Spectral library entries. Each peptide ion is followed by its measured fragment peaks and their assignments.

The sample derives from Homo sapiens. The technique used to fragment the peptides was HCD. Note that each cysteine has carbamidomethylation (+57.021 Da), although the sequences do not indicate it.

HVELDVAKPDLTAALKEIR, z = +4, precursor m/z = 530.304
```
110.07 23 imm H
120.08 13
129.10 100
175.12 16 y1
185.09 7 int(PD-CO)
200.14 14 int(AK)
201.12 7 int(VE-CO)
206.44 6
209.14 34 a2
213.09 29 int(PD)
229.12 10 int(VE)
237.13 24 b2
288.20 25 y2
313.22 6 int(ALK)
326.17 13 int(PDL)
348.17 6 b3-H2O
365.24 6 y6²⁺
366.18 9 b3
409.21 8
417.25 22 y3
427.22 8 int(PDLT)
498.26 8 int(PDLTA)
507.82 8 y9²⁺
512.27 12
543.29 7
545.35 26 y4
552.80 7 b10²⁺
565.34 9 y10²⁺
594.30 35 b5
613.87 33 y11²⁺
658.44 20 y5
665.38 6
693.37 12 b6
729.48 21 y6
764.41 16
800.52 22
901.49 8
901.58 21
910.42 6
1226.77 7
```
Probability correct: 99%